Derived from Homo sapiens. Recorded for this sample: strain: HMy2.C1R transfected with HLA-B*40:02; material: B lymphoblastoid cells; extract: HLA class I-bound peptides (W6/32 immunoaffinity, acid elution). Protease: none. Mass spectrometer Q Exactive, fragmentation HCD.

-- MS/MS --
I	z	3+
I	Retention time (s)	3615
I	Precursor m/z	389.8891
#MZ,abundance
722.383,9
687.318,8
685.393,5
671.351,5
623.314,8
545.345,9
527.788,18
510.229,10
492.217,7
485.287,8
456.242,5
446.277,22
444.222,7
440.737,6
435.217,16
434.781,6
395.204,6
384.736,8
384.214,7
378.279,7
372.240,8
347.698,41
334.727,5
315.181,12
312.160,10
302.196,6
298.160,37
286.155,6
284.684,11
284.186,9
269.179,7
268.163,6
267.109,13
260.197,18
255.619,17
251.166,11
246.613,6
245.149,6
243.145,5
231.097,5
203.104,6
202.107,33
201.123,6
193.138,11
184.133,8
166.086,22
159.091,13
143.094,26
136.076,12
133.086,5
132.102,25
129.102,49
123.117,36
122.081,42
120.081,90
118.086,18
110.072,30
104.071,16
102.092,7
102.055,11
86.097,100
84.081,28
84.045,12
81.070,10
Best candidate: HEKDLVWKL
Confidence: 0.99
Alternative assignments: -
PTMs: none; Elemental formula: C55H86N14O14; Calculated mass: 1166.6448 Da; Mass error: +0.6 ppm; Taxon: Homo sapiens; Neutral mass: 1166.645 Da
Assigned peaks:
  132.102 y1
  260.197 y2
  446.277 y3
  545.345 y4
  267.109 b2
  395.204 b3
  510.229 b4
  255.619 b4^2
  623.314 b5
  312.160 b5^2
  722.383 b6
  492.217 b4-H2O
  246.613 b4-H2O^2
  384.214 precursor-NH3^3
  84.045 imm E-H2O
  84.081 imm K-NH3
  86.097 imm L/I
  102.055 imm E
  110.072 imm H
  159.091 imm W